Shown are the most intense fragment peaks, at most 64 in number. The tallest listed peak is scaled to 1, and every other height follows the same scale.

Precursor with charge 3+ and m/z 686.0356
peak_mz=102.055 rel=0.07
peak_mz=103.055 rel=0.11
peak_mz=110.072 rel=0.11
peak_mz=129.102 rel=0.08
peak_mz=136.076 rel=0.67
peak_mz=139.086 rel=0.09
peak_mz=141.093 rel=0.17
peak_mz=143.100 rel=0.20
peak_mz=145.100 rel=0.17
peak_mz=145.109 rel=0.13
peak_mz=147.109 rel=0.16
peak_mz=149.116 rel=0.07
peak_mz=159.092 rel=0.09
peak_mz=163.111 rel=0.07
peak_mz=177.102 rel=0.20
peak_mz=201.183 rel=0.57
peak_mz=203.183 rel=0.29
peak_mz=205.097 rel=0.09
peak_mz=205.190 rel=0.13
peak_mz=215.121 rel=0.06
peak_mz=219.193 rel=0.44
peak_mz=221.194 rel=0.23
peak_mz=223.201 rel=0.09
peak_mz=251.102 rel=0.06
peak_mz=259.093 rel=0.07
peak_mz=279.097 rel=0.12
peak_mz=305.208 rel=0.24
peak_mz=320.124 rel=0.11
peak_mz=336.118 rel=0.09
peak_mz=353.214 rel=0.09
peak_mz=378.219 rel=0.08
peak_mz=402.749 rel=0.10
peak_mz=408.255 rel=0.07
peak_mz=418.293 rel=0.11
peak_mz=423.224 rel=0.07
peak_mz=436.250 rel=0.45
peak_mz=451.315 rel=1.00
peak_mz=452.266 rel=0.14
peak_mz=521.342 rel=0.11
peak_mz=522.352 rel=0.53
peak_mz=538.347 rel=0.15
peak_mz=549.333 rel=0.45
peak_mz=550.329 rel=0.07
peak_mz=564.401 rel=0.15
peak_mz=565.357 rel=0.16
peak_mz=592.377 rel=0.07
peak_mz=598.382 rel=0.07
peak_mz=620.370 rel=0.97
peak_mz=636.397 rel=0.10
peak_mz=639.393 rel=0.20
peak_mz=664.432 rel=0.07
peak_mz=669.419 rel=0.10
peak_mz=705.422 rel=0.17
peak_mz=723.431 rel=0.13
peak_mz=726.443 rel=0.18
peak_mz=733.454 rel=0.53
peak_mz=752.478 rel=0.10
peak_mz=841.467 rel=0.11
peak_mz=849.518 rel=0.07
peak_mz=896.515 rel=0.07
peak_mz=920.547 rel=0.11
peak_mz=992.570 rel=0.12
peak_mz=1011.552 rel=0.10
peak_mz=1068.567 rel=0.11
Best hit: [+304.2054]-MLAIYDGFDGFAK[+304.2054] - near certain, 99%
Elemental formula: C82[13C]14H146N20[15N]2O25S
Calculated mass: 2055.0961 Da
Explained intensity: 52%
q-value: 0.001
From protein: ATP-dependent 6-phosphofructokinase, platelet type (PFKP, Q01813)
Position in protein: 443-455
Protein's organism: Homo sapiens
Annotated peaks:
136.08	Y immonium
177.10	internal GF-CO
205.10	internal GF
251.10	internal YD-CO
279.10	internal YD
305.21	cleaved tag
320.12	internal DGF
336.12	internal YDG
408.26	a1
436.25	b1
451.32	y1
521.34	a2
522.35	y2
549.33	b2
592.38	a3
620.37	b3
669.42	y3
726.44	y4
733.45	b4
841.47	y5
896.52	b5
1068.57	b7

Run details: Sample from Homo sapiens. The sample: material: uterosacral ligament connective tissue. Peptides were produced with trypsin as the protease. Source instrument: Q Exactive.